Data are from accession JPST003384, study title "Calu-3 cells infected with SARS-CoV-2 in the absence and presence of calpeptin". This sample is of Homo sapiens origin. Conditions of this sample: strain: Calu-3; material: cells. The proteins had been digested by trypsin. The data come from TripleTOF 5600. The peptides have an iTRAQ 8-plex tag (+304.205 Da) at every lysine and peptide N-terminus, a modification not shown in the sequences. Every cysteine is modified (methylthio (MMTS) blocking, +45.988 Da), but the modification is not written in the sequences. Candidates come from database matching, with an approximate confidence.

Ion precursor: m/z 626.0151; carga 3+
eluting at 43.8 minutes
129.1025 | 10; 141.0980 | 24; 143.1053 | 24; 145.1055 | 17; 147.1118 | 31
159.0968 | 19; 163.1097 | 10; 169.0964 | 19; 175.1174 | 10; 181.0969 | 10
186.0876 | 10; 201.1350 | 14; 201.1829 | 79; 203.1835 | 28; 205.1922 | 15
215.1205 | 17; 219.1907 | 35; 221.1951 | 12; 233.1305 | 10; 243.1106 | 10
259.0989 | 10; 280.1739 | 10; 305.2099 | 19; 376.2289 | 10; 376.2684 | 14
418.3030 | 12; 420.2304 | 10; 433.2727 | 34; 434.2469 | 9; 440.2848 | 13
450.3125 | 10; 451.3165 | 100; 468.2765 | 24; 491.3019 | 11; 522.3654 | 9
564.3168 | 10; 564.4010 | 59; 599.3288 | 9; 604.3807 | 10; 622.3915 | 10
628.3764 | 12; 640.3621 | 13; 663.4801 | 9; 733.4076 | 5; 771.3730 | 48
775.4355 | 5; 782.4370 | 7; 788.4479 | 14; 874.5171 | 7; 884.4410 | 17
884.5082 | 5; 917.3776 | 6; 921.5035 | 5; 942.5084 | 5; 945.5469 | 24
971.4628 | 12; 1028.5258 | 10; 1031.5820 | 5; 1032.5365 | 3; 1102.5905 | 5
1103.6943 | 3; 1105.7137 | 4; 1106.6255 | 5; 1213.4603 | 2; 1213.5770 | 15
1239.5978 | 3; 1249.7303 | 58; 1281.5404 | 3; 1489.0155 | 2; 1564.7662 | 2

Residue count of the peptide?
Residues: 12.

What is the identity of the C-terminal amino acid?
That is lysine (K).

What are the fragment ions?
451.3165 [y1+], 564.4010 [y2+], 771.3730 [b4+], 468.2765 [b1+], 305.2099 [whole tag], 884.4410 [b5+], 1213.5770 [b9+], 440.2848 [a1+], 971.4628 [b6+], 663.4801 [y3+]

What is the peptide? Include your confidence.
YMGDLSGGQVLK (very likely, 90%)

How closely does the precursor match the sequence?
From the calculated m/z, 626.0201, an error of -8.0 ppm follows.

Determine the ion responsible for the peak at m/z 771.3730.
m/z 771.3730: b4+, the first 4 residues (YMGD), charge 1+.